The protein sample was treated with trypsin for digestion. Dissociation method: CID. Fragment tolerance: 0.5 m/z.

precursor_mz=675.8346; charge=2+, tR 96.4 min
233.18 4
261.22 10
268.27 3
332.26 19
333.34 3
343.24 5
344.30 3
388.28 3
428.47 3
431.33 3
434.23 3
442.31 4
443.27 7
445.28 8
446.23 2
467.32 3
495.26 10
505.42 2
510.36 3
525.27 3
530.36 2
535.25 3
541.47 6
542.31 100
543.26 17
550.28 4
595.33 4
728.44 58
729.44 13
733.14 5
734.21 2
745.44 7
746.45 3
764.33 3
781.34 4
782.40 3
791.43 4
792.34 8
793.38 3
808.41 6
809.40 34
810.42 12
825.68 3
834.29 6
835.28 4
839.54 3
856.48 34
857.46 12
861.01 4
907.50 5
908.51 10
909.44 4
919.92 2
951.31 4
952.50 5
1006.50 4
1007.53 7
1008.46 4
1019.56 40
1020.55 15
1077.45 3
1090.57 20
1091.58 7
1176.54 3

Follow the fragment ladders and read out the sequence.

Precursor record: m/z 675.8346 | charge 2+ | neutral mass 1349.655 Da.

y series from the C-terminal end, starting value H2O + H+ (19.018):
y? 388.28: +369.26 = a gap that this step does not resolve
y? 445.28: +57.00 = G
y? 542.31: +97.03 = P
y? 728.44: +186.13 = W
y? 856.48: +128.04 = K/Q
y? 1019.56: +163.08 = Y
y? 1090.57: +71.01 = A
Step from the last y ion to MH+: 260.09 = perhaps E + M, or F + L/I, or L/I + M(+15.99), or P + Y (order unknown)

The b ions, taken from the N-terminus, build up from a proton (1.007):
b2 261.22: +260.21 = perhaps E + M, or F + L/I, or L/I + M(+15.99), or P + Y (order unknown)
b3 332.26: +71.04 = A
b4 495.26: +163.00 = Y
b6 809.40: +314.14 = perhaps K/Q + W (order unknown)
b? 1077.45: +268.05 = perhaps H + M (order unknown)
b? 1176.54: +99.09 = V
Beyond the last b ion, up to the whole peptide (MH+, less water): 156.11 = R

Given the precursor mass, the b ion at 1077.45 and the y ion at 388.28 break bonds that are 114.06 apart: N

Partial sequence: [260.21 Da]AY(K/Q)WPGNVR.

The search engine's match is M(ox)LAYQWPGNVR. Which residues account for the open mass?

The gap of 260.21 is M(ox)L, calculated 260.119.
Total: 1349.655 Da calculated, 1349.655 Da from the precursor.

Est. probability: 99%
Peak assignments:
y5: 542.31
y6: 728.44
y8: 1019.56
b6: 809.40
y7: 856.48
y9: 1090.57
b3: 332.26
y5 M+1: 543.26
y8 M+1: 1020.55
y6 M+1: 729.44
y7 M+1: 857.46
b6 M+1: 810.42
b2: 261.22
b4: 495.26
y4: 445.28
b6-NH3: 792.34
y9 M+1: 1091.58
a2: 233.18
b6-H2O: 791.43
a5: 595.33
a4: 467.32
y7-NH3: 839.54
y3: 388.28
y5-NH3: 525.27
y8(2+): 510.36
b10: 1176.54
b6-NH3 M+1: 793.38
b9: 1077.45
y4 M+1: 446.23